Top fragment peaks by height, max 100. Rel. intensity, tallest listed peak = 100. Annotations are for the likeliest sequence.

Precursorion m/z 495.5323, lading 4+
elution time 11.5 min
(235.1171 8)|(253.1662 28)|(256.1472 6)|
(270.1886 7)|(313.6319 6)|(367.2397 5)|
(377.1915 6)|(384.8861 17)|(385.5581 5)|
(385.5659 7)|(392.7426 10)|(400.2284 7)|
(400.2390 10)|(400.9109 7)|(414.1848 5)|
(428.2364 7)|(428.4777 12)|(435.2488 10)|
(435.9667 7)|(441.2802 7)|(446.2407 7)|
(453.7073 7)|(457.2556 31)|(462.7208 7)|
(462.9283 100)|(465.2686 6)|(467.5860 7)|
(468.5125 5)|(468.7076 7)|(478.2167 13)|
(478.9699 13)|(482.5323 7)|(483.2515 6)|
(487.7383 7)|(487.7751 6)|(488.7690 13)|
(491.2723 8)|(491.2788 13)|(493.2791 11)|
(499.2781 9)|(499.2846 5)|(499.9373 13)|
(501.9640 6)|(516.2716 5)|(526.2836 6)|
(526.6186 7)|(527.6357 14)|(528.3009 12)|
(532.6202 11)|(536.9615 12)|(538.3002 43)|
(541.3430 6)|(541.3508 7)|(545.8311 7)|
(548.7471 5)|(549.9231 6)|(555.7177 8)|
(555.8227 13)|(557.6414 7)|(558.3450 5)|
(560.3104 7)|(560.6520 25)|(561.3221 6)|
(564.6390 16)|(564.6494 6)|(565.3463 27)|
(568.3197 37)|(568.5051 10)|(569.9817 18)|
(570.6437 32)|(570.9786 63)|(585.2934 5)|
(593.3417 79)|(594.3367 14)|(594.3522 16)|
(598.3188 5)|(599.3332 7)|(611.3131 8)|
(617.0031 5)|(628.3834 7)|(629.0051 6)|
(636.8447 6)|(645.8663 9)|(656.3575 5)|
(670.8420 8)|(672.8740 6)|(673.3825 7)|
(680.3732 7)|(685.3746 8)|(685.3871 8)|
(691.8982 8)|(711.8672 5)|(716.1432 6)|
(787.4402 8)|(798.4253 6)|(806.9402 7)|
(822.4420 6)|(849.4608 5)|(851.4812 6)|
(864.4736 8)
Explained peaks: {"541.34": "y5", "628.38": "y6", "392.74": "y7²⁺", "528.30": "y9²⁺", "384.89": "y10³⁺", "462.93": "y12³⁺", "806.94": "y14²⁺", "538.30": "y14³⁺", "570.64": "y15³⁺", "428.24": "y15⁴⁺", "270.19": "b2", "367.24": "b3", "593.34": "b5", "598.32": "b10²⁺", "536.96": "b14³⁺", "569.98": "b15³⁺", "568.32": "y10-NH3²⁺", "636.84": "y11-NH3²⁺", "685.37": "y12-NH3²⁺", "798.43": "y14-NH3²⁺", "253.17": "b2-NH3", "565.35": "a5", "491.27": "precursor-NH3⁴⁺", "570.98": "y15³⁺ 13C"}
Best match: LRPPEPHPRDRSGLVPR, 0.99
Mods: none; Formula: C86H143N31O23; Calculated monoisotopic mass: 1978.0973 Da; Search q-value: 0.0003; Organism: Mus musculus; Measured neutral mass: 1978.100 Da

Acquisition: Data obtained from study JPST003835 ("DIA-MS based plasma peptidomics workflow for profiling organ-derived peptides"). Sample origin: Mus musculus. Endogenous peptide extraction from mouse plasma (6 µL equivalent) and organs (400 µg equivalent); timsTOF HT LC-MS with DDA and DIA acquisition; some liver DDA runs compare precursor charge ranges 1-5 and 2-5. Recorded for this sample: material: hippocampus; extract: endogenous peptide extract. The peptides went into the measurement without being digested by a protease. MS instrument: timsTOF HT.